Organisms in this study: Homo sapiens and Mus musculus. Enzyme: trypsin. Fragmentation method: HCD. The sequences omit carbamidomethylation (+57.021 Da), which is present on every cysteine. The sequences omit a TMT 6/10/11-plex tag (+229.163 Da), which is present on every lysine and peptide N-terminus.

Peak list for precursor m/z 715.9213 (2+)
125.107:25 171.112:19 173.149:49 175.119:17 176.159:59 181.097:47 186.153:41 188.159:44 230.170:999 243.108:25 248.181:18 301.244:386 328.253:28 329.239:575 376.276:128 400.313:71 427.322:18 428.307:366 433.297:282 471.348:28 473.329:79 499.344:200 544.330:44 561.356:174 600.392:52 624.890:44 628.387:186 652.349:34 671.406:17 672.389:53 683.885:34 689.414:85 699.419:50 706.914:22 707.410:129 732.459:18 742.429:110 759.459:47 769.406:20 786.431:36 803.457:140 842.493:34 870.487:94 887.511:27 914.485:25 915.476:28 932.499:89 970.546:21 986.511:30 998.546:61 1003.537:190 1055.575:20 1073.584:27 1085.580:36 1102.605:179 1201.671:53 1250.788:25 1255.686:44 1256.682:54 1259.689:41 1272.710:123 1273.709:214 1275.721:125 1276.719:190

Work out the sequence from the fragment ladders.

In neutral form, the 2+ precursor at m/z 715.9213 has a mass of 1429.828 Da.

Here is the y series, read from the C-terminus and starting from water plus a proton (19.018):
y1 376.276: +357.258 = K(+229.16)
y2 433.297: +57.021 = G
y3 561.356: +128.059 = Q
y4 689.414: +128.058 = Q
y5 803.457: +114.043 = N
y6 932.499: +129.042 = E
y7 1003.537: +71.038 = A
y8 1102.605: +99.068 = V
Difference between MH+ and the last y ion: 328.23 = V with the terminal +229.16

The b-ion series, read from the N-terminus, with a start of 1.007 (one proton):
b1 329.239: +328.232 = V with the terminal +229.16
b2 428.307: +99.068 = V
b3 499.344: +71.037 = A
b4 628.387: +129.043 = E
b5 742.429: +114.042 = N
b6 870.487: +128.058 = Q
b7 998.546: +128.059 = Q
b8 1055.575: +57.029 = G
The last b ion falls 357.25 short of MH+ minus water, which corresponds to K(+229.16)

The peptide in the match is VVAENQQGK, at 1429.829 Da by calculation.

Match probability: 99%
Fragment annotation: 171.112 internal VA, 230.170 tag ion, 243.108 internal NQ, 301.244 a1, 329.239 b1, 376.276 y1, 400.313 a2, 428.307 b2, 433.297 y2, 471.348 a3, 499.344 b3, 544.330 y3-NH3, 561.356 y3, 600.392 a4, 628.387 b4, 671.406 y4-H2O, 672.389 y4-NH3, 689.414 y4, 706.914 precursor-H2O++, 707.410 precursor-NH3++, 742.429 b5, 786.431 y5-NH3, 803.457 y5, 842.493 a6, 870.487 b6, 914.485 y6-H2O, 915.476 y6-NH3, 932.499 y6, 970.546 a7, 986.511 y7-NH3, 998.546 b7, 1003.537 y7, 1055.575 b8, 1085.580 y8-NH3, 1102.605 y8